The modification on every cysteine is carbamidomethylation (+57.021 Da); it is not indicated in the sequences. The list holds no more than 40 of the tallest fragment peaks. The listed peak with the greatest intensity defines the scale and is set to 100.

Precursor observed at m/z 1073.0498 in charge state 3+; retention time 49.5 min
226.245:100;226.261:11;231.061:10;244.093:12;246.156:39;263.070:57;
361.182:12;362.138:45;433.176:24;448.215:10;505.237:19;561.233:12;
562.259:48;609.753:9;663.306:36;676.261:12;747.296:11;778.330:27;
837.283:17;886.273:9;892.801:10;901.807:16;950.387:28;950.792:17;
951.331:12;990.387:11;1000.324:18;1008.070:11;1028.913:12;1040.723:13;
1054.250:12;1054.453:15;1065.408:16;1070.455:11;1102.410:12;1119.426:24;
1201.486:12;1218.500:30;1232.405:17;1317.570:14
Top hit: DM[+15.9949]VAQDANEEVVENES[+79.9663]ES[+79.9663]DGDDTGGSDAR
Probability: 99%
Theoretical neutral mass: 3216.1235 Da; Mass error: +1.3 ppm; Intensity explained: 74%; Bond coverage: 21 of 28; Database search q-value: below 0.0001; Order not fixed by the main ion series: D1-M2, N8-E9, N14-E17, G20-D21, A28-R29
Peak labels: 231.06 = int DD, 244.09 = int QD, 246.16 = y2+, 263.07 = b2+, 361.18 = y3+, 362.14 = b3+, 433.18 = b4+, 448.22 = y4+, 505.24 = y5+, 561.23 = b5+, 562.26 = y6+, 663.31 = y7+, 676.26 = b6+, 747.30 = b7+, 778.33 = y8+, 837.28 = y16-H3PO4++, 886.27 = y16++, 901.81 = y17-H3PO4++, 950.39 = y10+, 950.79 = y17++, 951.33 = y18-H3PO4++, 990.39 = b9+, 1000.32 = y18++, 1065.41 = y11+, 1102.41 = b10-NH3+, 1119.43 = b10+, 1218.50 = b11+, 1232.41 = y12+, 1317.57 = b12+

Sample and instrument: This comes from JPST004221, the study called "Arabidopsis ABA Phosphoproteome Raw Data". Species sampled: Arabidopsis thaliana. Sample conditions: strain: Col-0; genotype: wild type; material: root; treatment: abscisic acid (ABA); dose: 50 µM; time: 0 min; extract: phosphopeptide enrichment (HAMMOC). Digested with trypsin. Acquired on Q Exactive with HCD.